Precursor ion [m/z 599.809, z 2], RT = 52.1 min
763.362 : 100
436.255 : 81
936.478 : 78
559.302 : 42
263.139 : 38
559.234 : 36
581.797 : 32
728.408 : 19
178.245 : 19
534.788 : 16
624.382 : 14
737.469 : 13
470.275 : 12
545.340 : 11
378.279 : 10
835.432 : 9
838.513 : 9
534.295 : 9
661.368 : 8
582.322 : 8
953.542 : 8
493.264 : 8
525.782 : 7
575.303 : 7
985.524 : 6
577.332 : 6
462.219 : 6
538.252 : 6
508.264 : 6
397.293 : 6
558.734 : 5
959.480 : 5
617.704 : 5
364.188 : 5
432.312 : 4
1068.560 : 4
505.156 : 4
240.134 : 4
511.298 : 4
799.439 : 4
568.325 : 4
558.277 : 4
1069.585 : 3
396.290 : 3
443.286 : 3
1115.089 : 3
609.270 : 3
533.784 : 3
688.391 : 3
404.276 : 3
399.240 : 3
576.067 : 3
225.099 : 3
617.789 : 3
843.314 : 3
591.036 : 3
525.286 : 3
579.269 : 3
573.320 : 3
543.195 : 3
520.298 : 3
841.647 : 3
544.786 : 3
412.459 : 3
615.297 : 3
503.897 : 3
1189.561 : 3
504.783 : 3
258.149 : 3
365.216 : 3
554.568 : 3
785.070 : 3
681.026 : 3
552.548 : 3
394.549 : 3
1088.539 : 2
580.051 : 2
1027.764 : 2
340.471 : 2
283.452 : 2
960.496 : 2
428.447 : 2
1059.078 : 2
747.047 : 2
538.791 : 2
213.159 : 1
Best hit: APAPVPQSSTPF
Assignment confidence: high, 90%
Elemental formula: C55H83N13O17
Monoisotopic mass: 1197.6030 Da
Source protein: DDB1- and CUL4-associated factor 11 (DCAF11, Q8TEB1)
Location: 531-542
Taxon: Homo sapiens
Neutral mass: 1197.603 Da
Residues whose order the peaks leave open: A1-A3, P4-V5, P6-Q7, P11-F12
Explained peaks:
  240.134 b(3)+
  263.139 y(2)+
  364.188 y(3)+
  365.216 PAPV internal
  436.255 b(5)+
  538.252 y(5)+
  661.368 b(7)+
  763.362 y(7)+
  835.432 b(9)+
  936.478 b(10)+
  959.480 y(9)+
Another precursor seems to contribute: SPRGIILTDNL, charge 2, m/z 599.84; its peaks: y(4)+ 462.219, b(5)+ 511.298, y(5)+ 575.303, b(6)+ 624.382, y(6)+ 688.391, b(7)+ 737.469, b(8)+ 838.513, b(9)+ 953.542

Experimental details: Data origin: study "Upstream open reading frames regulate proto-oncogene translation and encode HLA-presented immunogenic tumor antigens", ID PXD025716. The sample was obtained from Homo sapiens. Protease: none. Method used for fragmentation: CID.